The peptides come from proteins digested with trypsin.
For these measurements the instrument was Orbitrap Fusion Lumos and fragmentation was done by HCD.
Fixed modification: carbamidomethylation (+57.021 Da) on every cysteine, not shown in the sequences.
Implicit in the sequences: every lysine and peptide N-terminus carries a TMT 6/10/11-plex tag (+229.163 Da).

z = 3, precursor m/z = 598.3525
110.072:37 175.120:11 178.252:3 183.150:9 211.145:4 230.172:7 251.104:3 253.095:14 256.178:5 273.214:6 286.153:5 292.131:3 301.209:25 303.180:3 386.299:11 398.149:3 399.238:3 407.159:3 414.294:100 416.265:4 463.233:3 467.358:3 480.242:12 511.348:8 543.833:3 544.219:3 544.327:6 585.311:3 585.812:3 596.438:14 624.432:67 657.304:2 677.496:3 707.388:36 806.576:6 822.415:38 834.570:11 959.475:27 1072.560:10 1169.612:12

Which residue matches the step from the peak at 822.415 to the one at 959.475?
Gap 137.060: histidine (H), residue mass 137.059.

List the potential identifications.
{"AIPLPLHDYQLQR": "99%"}

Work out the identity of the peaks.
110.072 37 imm. H
175.120 11 y1
178.252 3 none
183.150 9 internal IP-CO
211.145 4 internal IP
230.172 7 cleaved tag
251.104 3 none
253.095 14 internal HD
256.178 5 none
273.214 6 a1
286.153 5 y2-NH3
292.131 3 internal YQ
301.209 25 b1
303.180 3 y2
386.299 11 a2
398.149 3 none
399.238 3 y3-NH3
407.159 3 internal DYQ
414.294 100 b2
416.265 4 y3
463.233 3 internal PLHD
467.358 3 none
480.242 12 y7++
511.348 8 b3
543.833 3 b8++
544.219 3 internal HDYQ
544.327 6 y4
585.311 3 y9++
585.812 3 y9++ M+1
596.438 14 a4
624.432 67 b4
657.304 2 none
677.496 3 none
707.388 36 y5
806.576 6 a6
822.415 38 y6
834.570 11 b6
959.475 27 y7
1072.560 10 y8
1169.612 12 y9

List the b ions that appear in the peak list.
b1, b2, b3, b4, b6 and b8.